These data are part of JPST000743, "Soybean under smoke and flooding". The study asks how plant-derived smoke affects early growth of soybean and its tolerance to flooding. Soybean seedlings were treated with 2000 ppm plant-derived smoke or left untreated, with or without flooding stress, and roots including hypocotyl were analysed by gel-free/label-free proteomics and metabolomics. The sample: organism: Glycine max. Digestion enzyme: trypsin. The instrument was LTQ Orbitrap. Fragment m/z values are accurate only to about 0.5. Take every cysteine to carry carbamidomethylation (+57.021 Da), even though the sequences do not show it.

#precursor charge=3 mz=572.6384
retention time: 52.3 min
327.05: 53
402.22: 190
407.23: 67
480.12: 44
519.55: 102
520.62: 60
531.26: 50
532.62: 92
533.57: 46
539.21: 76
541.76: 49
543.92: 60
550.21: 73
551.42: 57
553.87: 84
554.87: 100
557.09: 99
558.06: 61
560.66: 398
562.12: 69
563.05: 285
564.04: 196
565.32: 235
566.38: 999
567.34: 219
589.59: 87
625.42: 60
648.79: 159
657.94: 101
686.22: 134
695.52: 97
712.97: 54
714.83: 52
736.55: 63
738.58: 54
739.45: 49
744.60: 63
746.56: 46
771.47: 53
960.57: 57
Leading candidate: YYVLPVIESSYGGIR
Conf.: very likely, 90%
Alternative assignments: none
Modified residues: none
Precursor mass error: +0.2 ppm
Share of listed intensity explained: 45%
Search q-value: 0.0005
Precursor neutral mass: 1714.893 Da
Order not shown by the fragments: V3-L4, P5-S10
Identified fragments:
402.22,y4
565.32,y5
589.59,y11²⁺
695.52,y13²⁺
539.21,b4
657.94,b11²⁺
714.83,b13²⁺
771.47,b14²⁺
648.79,b11-H2O²⁺
686.22,b12²⁺ or y13-H2O²⁺
566.38,prec-H2O³⁺